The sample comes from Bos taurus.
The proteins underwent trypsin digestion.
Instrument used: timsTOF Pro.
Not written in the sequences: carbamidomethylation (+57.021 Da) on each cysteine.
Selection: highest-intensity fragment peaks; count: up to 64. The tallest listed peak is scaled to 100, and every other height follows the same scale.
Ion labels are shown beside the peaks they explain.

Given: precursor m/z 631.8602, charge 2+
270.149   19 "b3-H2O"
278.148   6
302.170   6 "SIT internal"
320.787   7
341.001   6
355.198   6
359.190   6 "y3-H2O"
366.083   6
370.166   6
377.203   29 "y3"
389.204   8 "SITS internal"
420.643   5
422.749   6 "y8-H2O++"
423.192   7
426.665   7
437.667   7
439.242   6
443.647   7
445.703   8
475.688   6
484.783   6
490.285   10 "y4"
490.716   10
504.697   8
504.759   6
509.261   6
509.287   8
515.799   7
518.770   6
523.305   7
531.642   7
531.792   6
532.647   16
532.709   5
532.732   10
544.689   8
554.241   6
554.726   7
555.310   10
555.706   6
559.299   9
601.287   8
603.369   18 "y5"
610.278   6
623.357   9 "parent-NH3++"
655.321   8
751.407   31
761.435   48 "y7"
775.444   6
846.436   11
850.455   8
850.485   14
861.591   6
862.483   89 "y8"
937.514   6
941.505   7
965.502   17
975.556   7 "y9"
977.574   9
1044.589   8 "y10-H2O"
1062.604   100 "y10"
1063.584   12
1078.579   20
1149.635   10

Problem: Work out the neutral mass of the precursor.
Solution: By the relation M = (m/z − 1.00728) × 2, M is 1261.706 Da.

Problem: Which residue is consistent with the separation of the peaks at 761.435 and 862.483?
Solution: The match is threonine (T): gap 101.048, residue mass 101.048.

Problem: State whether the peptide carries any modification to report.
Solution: Nope.

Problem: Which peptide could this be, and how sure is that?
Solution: SISITSALLTEK
Assignment confidence: 0.99

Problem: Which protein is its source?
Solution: CAP-Gly domain containing linker protein 1 (CLIP1, A0A3Q1MMB2), residues 2011 to 2022.